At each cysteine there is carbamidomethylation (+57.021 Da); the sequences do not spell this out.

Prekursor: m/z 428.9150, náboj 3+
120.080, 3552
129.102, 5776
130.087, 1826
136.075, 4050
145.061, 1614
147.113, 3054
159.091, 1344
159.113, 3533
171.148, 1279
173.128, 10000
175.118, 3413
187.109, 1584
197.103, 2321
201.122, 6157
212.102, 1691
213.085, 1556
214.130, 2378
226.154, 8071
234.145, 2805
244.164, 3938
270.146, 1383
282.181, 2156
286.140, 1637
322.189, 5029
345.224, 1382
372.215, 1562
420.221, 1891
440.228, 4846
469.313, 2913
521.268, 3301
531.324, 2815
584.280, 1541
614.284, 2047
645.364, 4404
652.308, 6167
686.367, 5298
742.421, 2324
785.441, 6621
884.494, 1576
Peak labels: 147.11 = y1, 244.16 = y2, 469.31 = y4, 686.37 = y6, 785.44 = y7, 884.49 = y8, 201.12 = b2, 129.10 = y1-H2O, 130.09 = y1-NH3, 226.15 = y2-H2O, 282.18 = b3-H2O, 173.13 = a2
Ranked matches:
- LSVTVVGCPKPK (confidence 99%)
Modified residues: only the fixed ones
Formula: C57H101N15O16S
Precursor mass error: -3.1 ppm
Share of listed intensity explained: 45%
Cleavages seen: 7 of 11
Observed mass: 1283.723 Da
Apparently also in the isolation window: LPNSVLGR, charge 2, m/z 428.25; its peaks: 175.12 = y1, 345.22 = y3, 531.32 = y5, 645.36 = y6, 742.42 = y7

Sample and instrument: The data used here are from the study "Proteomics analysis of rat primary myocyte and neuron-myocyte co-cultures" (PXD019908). The sample was taken from Rattus norvegicus. Protease for the digest: trypsin. The experiment used Q Exactive as its mass spectrometer.